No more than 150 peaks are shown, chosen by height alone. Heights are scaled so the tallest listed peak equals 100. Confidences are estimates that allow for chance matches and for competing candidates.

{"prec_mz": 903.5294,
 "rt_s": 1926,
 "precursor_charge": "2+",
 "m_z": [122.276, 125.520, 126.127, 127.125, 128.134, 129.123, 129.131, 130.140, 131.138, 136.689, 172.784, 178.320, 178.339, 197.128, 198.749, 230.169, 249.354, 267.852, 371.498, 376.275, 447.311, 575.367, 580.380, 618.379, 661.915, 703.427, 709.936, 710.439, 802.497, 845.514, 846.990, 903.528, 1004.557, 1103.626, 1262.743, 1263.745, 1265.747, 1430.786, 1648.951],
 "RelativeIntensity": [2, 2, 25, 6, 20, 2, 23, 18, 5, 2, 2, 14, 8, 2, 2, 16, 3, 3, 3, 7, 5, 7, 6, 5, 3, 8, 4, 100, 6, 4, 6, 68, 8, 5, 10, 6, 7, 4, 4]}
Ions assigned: 376.275 y1, 447.311 y2, 575.367 y3, 703.427 y4, 802.497 y5, 580.380 y6(2+), 661.915 y7(2+), 710.439 y8(2+), 846.990 y11(2+), 1004.557 b7, 1103.626 b8, 1430.786 b11, 197.128 b2-H2O, 903.528 precursor(2+), 618.379 internal-PYK[+229.1629], 230.169 cleaved tag, 126.127 reporter, 127.125 reporter, 128.134 reporter, 129.131 reporter, 130.140 reporter, 131.138 reporter
Call: ITGDPYK[+229.1629]VQQAK[+229.1629]
Conf.: 0.99
Modifications: a TMT 6/10/11-plex tag on K7 and a TMT 6/10/11-plex tag on K12
Calculated mass: 1805.0453 Da
Error: -0.6 ppm
Intensity explained: 82%
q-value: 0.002
Protein match: Far upstream element-binding protein 1 (FUBP1, Q96AE4)
Protein positions: 237-248
Species: Homo sapiens
Stretches of unproven order: T2-D4

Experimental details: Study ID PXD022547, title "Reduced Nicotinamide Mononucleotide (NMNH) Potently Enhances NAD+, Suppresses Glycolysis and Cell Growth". The sample analysed here came from Homo sapiens. Experimental condition: material: cultured cells. Digested with trypsin. Instrument used: Orbitrap Fusion Lumos. Fragmentation used: HCD.